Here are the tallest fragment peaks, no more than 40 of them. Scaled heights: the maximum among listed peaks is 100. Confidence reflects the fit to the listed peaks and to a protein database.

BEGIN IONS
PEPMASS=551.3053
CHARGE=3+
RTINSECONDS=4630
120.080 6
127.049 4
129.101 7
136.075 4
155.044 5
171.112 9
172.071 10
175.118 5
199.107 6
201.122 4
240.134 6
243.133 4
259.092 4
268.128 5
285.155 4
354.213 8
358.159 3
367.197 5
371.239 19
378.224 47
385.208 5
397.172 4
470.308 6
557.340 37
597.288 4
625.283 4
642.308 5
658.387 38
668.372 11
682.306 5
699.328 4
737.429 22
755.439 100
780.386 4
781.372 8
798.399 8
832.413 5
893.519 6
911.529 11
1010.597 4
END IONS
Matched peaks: 175.118 (y1 +R) | 371.239 (y3 +PV) | 470.308 (y4 +V) | 557.340 (y5 +S) | 658.387 (y6 +T) | 755.439 (y7 +P) | 378.224 (y7++) | 911.529 (y9 +GV) | 1010.597 (y10 +V) | 172.071 (b2 +GN) | 285.155 (b3 +L) | 642.308 (b6 +EEV) | 798.399 (b8 +VG) | 354.213 (y3-NH3) | 737.429 (y7-H2O) | 893.519 (y9-H2O) | 155.044 (b2-NH3) | 268.128 (b3-NH3) | 397.172 (b4-NH3) | 625.283 (b6-NH3) | 780.386 (b8-H2O) | 781.372 (b8-NH3) | 171.112 (internal PT-CO) | 199.107 (internal PT) | 243.133 (internal LE) | 259.092 (internal EE) | 358.159 (internal EEV) | 385.208 (internal EVVG)
Potential peptides: {"GNLEEVVGVPTSVPVR": 0.99}
PTMs: none; Elemental formula: C72H122N20O24; Intensity explained: 86%; Backbone bonds with an ion: 11 of 15; Species: Pisum sativum

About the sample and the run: Species: Lathyrus oleraceus. Conditions of this sample: material: chloroplast membrane fraction; extract: sucrose gradient membrane fraction, in-gel tryptic digest. The protease used was trypsin. Which instrument? Orbitrap Eclipse.